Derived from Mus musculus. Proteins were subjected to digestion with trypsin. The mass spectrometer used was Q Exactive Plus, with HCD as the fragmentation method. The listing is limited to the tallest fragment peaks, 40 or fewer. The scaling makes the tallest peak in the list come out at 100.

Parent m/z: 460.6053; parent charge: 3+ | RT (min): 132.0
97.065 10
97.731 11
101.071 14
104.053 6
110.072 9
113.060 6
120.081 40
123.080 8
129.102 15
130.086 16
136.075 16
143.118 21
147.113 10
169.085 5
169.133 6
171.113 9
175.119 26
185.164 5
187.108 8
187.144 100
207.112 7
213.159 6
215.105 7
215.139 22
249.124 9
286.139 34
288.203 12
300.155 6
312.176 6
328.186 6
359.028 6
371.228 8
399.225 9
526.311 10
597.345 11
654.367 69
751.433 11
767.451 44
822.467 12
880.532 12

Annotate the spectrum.
110.072 → imm(H)
143.118 → internal LG-CO
171.113 → internal LG
175.119 → y1+
185.164 → internal VL-CO
187.144 → a2+
213.159 → internal VL
215.139 → b2+
286.139 → internal ADV
300.155 → internal LAD
312.176 → y2+
328.186 → internal DVL
399.225 → internal LADV
526.311 → y4+
597.345 → y5+
654.367 → y6+
767.451 → y7+
880.532 → y8+

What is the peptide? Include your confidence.
TLADVLLGATLHR, probability 0.99

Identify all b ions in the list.
b2.

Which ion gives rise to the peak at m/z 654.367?
m/z 654.367: y6+, the last 6 residues (GATLHR), charge 1+.

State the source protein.
Ganglioside-induced differentiation-associated protein 1-like 1 (Gdap1l1, Q8VE33), residues 270 to 282.

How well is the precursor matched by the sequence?
The calculated m/z equals 460.6050; accordingly, the error equals +0.6 ppm.